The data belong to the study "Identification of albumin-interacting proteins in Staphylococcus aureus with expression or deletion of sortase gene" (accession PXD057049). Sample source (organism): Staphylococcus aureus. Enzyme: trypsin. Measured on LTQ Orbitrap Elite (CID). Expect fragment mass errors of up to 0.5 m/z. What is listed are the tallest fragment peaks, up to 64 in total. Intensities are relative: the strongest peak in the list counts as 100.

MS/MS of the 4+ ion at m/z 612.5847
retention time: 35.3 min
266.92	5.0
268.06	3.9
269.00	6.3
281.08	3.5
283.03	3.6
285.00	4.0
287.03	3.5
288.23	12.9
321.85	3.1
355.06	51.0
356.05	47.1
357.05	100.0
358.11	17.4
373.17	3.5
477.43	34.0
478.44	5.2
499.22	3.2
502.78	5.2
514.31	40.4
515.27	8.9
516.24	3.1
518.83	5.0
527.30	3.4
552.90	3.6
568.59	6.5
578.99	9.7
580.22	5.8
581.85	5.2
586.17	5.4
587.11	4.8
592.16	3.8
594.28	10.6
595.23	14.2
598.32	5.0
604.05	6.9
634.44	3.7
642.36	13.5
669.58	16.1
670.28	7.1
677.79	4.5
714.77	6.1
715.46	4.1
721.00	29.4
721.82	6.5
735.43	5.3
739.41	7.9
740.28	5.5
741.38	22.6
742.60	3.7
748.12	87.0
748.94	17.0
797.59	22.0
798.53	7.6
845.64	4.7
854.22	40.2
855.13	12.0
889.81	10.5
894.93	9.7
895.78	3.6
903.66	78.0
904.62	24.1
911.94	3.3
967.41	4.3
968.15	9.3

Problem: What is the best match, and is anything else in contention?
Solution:
1. NLVDRFNSRYNDVLVKPEIR 0.99

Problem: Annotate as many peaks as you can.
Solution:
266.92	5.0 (n/a)
268.06	3.9 (n/a)
269.00	6.3 (n/a)
281.08	3.5 (n/a)
283.03	3.6 (n/a)
285.00	4.0 (n/a)
287.03	3.5 (n/a)
288.23	12.9 (y2)
321.85	3.1 (n/a)
355.06	51.0 (n/a)
356.05	47.1 (n/a)
357.05	100.0 (n/a)
358.11	17.4 (n/a)
373.17	3.5 (b6++)
477.43	34.0 (y8++)
478.44	5.2 (n/a)
499.22	3.2 (n/a)
502.78	5.2 (n/a)
514.31	40.4 (y4)
515.27	8.9 (y4 iso1)
516.24	3.1 (n/a)
518.83	5.0 (n/a)
527.30	3.4 (n/a)
552.90	3.6 (n/a)
568.59	6.5 (n/a)
578.99	9.7 (n/a)
580.22	5.8 (n/a)
581.85	5.2 (n/a)
586.17	5.4 (n/a)
587.11	4.8 (n/a)
592.16	3.8 (n/a)
594.28	10.6 (n/a)
595.23	14.2 (n/a)
598.32	5.0 (b5)
604.05	6.9 (n/a)
634.44	3.7 (n/a)
642.36	13.5 (y5)
669.58	16.1 (y16+++)
670.28	7.1 (n/a)
677.79	4.5 (n/a)
714.77	6.1 (n/a)
715.46	4.1 (n/a)
721.00	29.4 (b18+++)
721.82	6.5 (n/a)
735.43	5.3 (n/a)
739.41	7.9 (n/a)
740.28	5.5 (n/a)
741.38	22.6 (y6)
742.60	3.7 (n/a)
748.12	87.0 (b12++)
748.94	17.0 (n/a)
797.59	22.0 (b13++)
798.53	7.6 (n/a)
845.64	4.7 (n/a)
854.22	40.2 (b14++)
855.13	12.0 (n/a)
889.81	10.5 (n/a)
894.93	9.7 (b15-NH3++ or b15-H2O++)
895.78	3.6 (n/a)
903.66	78.0 (b15++)
904.62	24.1 (n/a)
911.94	3.3 (n/a)
967.41	4.3 (n/a)
968.15	9.3 (n/a)

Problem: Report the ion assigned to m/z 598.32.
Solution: For m/z 598.32, the assignment is b5: the first 5 residues (NLVDR), charge 1+.